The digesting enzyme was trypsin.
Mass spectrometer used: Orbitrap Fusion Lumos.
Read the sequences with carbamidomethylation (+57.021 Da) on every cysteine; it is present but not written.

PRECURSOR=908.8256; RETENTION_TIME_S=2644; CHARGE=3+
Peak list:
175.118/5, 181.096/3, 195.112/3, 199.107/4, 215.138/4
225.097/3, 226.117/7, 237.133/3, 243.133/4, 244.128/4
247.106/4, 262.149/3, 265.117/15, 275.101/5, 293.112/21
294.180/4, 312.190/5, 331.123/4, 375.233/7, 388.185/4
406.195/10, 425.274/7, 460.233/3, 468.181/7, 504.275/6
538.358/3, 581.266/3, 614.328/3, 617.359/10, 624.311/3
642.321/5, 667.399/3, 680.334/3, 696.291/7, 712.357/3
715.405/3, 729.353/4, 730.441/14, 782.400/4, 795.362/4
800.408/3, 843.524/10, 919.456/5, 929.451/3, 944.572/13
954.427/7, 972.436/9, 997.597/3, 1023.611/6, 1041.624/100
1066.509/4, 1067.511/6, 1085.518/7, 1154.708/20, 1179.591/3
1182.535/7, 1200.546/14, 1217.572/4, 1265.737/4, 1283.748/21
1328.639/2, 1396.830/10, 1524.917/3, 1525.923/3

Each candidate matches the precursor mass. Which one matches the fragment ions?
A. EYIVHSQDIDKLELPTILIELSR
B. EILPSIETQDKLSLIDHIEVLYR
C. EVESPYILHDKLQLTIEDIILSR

A.

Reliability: secure
Peak labels: y1 175.118, y2 262.149, y3 375.233, y4 504.275, y5 617.359, y6 730.441, y7 843.524, y8 944.572, y9 1041.624, y10 1154.708, y11 1283.748, y12 1396.830, y13 1524.917, b2 293.112, b3 406.195, b5 642.321, b6 729.353, b8 972.436, b9 1085.518, b10 1200.546, b11 1328.639, y4-NH3²⁺ 244.128, y9-H2O 1023.611, y11-H2O 1265.737, b2-H2O 275.101, b3-H2O 388.185, b5-H2O 624.311, b8-H2O 954.427, b9-H2O 1067.511, b10-H2O 1182.535, b12-H2O²⁺ 712.357, a2 265.117, a5 614.328, internal PT-H2O 181.096, internal PT 199.107, internal TI 215.138, internal HS 225.097, internal VH 237.133, internal LE 243.133, internal LPT-H2O 294.180, internal LPT 312.190, internal SQD 331.123, internal LPTI 425.274, internal HSQD 468.181, internal PTILI 538.358, internal PTILIE 667.399, y13 13C 1525.923